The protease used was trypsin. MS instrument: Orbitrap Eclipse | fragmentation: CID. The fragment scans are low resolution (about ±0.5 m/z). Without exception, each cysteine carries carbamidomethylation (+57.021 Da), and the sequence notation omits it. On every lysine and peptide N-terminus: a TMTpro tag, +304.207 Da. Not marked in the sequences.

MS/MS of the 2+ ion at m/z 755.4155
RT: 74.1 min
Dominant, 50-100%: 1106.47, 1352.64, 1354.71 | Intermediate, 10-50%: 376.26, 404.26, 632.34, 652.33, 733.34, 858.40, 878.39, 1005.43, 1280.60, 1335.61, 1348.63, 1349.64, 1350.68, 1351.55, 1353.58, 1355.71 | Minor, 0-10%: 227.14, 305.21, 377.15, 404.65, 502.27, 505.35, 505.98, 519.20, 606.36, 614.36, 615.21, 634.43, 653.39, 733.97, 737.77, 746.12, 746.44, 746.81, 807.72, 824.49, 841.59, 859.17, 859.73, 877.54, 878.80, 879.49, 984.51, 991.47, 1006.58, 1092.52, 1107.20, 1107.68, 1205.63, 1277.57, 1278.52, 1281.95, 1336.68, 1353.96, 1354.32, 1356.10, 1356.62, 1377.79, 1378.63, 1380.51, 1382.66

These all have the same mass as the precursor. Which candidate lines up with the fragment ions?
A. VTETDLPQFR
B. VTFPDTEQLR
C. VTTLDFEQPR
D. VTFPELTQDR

D, VTFPELTQDR. Matched ions (b and y): 6 for A, 7 for B, 6 for C and 12 for D.

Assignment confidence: 99%
Matched peaks: 519.20 (y4); 632.34 (y5); 858.40 (y7); 1005.43 (y8); 1106.47 (y9); 404.26 (b1); 505.35 (b2); 652.33 (b3); 878.39 (b5); 991.47 (b6); 1092.52 (b7); 1335.61 (b9); 614.36 (y5-H2O); 634.43 (b3-H2O); 376.26 (a1); 746.44 (parent-H2O^2); 653.39 (b3 13C); 1006.58 (y8 13C); 1336.68 (b9 13C)